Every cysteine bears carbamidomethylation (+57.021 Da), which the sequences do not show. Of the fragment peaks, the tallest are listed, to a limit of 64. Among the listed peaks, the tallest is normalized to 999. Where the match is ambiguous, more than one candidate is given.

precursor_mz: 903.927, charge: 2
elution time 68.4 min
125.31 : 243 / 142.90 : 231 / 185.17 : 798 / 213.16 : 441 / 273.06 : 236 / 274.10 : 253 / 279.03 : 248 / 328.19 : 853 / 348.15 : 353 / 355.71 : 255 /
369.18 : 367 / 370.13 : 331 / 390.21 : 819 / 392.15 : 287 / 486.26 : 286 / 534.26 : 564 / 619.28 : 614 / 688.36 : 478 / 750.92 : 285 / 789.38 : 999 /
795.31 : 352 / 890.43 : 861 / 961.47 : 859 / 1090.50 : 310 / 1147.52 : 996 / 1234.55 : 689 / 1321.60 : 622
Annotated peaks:
390.21 → y4
619.28 → y6 +ND
789.38 → y8 +GI
890.43 → y9 +T
961.47 → y10 +A
1090.50 → y11 +E
1147.52 → y12 +G
1234.55 → y13 +S
1321.60 → y14 +S
213.16 → b2 +LV
328.19 → b3 +D
486.26 → b5 +AS
185.17 → a2
274.10 → internal DAS
Proposed peptide: LVDASSSGEATGINDGASR (confidence 0.99)
PTMs: none
Molecular formula: C71H119N23O32
Explained intensity: 69%
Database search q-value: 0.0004
Measured neutral mass: 1805.839 Da

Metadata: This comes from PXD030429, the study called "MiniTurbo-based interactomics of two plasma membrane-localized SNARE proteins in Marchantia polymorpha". The biological material was derived from Marchantia polymorpha. The digestion used trypsin. Fragmentation by HCD; spectra measured on Q Exactive.